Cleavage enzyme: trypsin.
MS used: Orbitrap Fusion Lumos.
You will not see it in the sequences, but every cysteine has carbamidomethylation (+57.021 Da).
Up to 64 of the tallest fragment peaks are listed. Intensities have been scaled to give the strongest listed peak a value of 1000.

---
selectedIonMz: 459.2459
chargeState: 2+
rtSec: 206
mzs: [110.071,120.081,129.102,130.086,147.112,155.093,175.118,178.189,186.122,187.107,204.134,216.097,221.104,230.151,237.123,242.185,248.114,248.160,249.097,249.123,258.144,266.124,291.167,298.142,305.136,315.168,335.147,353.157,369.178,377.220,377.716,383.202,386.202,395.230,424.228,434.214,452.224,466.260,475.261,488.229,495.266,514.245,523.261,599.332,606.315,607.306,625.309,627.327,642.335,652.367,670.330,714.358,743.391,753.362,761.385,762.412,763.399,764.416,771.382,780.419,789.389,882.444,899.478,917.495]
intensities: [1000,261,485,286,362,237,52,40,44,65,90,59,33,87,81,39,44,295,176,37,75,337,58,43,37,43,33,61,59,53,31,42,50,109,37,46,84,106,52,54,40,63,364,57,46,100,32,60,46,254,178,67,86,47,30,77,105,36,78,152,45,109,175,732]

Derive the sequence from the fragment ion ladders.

The precursor m/z of 459.2459 at charge 2+ translates to a neutral mass of 916.477 Da.

y series, reading in from the C-terminus, initial value water plus a proton (19.018):
y1 147.112: +128.094 = K
y2 248.160: +101.048 = T
y3 395.230: +147.070 = F
y4 466.260: +71.030 = A
y6 652.367: +186.107 = a gap that could be S + V
y7 780.419: +128.052 = Q
Gap from the last y ion to MH+: 137.07 = H

The b series is read from the N-terminus and starts from a proton (1.007):
b2 266.124: +265.117 = a gap that could be H + Q
b3 353.157: +87.033 = S
b4 452.224: +99.067 = V
b5 523.261: +71.037 = A
b6 670.330: +147.069 = F
b7 771.382: +101.052 = T
Remainder from the last b ion to MH+ minus water: 128.09 = K

matched_peptide = HQSVAFTK; calculated_mass = 916.477 Da.

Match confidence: near certain
Fragment assignments: imm(H) (110.07), y1-H2O+ (129.10), b5+ (523.26), y1+ (147.11), b2+ (266.12), y2+ (248.16), y1-NH3+ (130.09), imm(F) (120.08), y6+ (652.37), b6+ (670.33), b2-NH3+ (249.10), y7+ (780.42), y3+ (395.23), y4+ (466.26), y7-NH3+ (763.40), y2-H2O+ (230.15), b4+ (452.22), b7+ (771.38), y7-H2O+ (762.41), internal SVA (258.14), internal SV (187.11), b3+ (353.16), internal QS (216.10), y3-H2O+ (377.22), internal QSVA (386.20), b7-H2O+ (753.36), b4-H2O+ (434.21), a6+ (642.34), b2-H2O+ (248.11), internal QSV (315.17), a5+ (495.27), internal FT (249.12), a4+ (424.23), b3-H2O+ (335.15)